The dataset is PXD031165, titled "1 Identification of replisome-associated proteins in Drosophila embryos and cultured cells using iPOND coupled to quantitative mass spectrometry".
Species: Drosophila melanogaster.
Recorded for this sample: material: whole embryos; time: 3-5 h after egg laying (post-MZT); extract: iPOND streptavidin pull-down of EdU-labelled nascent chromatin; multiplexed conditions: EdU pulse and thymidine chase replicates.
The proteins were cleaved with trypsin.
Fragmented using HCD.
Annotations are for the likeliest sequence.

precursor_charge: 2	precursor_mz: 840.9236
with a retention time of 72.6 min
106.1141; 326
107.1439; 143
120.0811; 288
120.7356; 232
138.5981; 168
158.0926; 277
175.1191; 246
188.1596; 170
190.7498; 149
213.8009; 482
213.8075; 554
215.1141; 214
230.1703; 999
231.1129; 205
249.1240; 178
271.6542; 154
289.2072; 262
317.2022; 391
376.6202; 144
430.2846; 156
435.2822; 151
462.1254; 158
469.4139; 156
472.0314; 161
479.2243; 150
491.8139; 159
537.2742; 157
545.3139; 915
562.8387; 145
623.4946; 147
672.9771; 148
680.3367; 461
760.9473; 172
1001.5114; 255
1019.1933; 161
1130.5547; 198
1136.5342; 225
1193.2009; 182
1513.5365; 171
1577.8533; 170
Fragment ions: intact tag = 230.1703, b3 = 545.3139, y6 = 680.3367, b1 = 317.2022, imm. F = 120.0811, y1-NH3 = 158.0926, a1 = 289.2072, b7 = 1001.5114, y1 = 175.1191, y10 = 1136.5342, y2-NH3 = 215.1141, b8 = 1130.5547, b2 = 430.2846
Best candidate: (tmt)-SLDLNNDEFTAGR (99%)
Modified residues: a TMT 6/10/11-plex tag on the N-terminus | Molecular formula: C68[13C]4H114N19[15N]O26 | Calculated mass: 1679.8318 Da | Mass error: +0.5 ppm | Backbone bonds with an ion: 6 of 12 | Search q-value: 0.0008 | Organism: Drosophila melanogaster